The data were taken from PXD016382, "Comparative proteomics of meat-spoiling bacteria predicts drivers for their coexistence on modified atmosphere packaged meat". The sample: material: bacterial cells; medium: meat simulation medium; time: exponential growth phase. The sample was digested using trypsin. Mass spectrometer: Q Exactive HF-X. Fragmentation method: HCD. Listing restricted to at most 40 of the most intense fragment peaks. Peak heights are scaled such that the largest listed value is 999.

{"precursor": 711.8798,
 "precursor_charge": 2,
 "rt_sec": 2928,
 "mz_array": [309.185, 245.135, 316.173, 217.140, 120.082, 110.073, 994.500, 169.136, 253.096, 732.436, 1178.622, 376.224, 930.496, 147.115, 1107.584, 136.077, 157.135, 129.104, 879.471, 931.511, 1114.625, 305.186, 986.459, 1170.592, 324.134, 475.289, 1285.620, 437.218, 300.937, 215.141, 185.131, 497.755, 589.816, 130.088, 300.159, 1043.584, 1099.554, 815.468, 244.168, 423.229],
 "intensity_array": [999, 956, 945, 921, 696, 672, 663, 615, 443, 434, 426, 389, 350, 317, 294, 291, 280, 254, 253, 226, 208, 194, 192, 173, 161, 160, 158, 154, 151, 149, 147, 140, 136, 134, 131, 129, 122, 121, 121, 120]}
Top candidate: LMALDM(+15.99)GSLVAGTK
Match confidence: confident
Modified residues: oxidation on M6 | Theoretical neutral mass: 1421.7258 Da | Intensity explained: 59% | Cleavages seen: 9 of 13 | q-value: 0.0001 | Observed mass: 1421.745 Da
Fragment matches:
- 129.104: y1-H2O
- 130.088: y1-NH3
- 147.115: y1
- 157.135: internal AL-CO
- 185.131: internal AL
- 217.140: a2
- 245.135: b2
- 300.159: internal ALD
- 305.186: y3
- 316.173: b3
- 376.224: y4
- 475.289: y5
- 497.755: y10++
- 589.816: y12++
- 732.436: y8
- 815.468: y9-CH4SO
- 879.471: y9
- 930.496: y10-CH4SO
- 994.500: y10
- 1043.584: y11-CH4SO
- 1107.584: y11
- 1114.625: y12-CH4SO
- 1178.622: y12
Looks chimeric with: HDALAEFSEFEK (2+, m/z 711.84): b2 253.096, b3 324.134, y3 423.229, b4 437.218, y8 986.459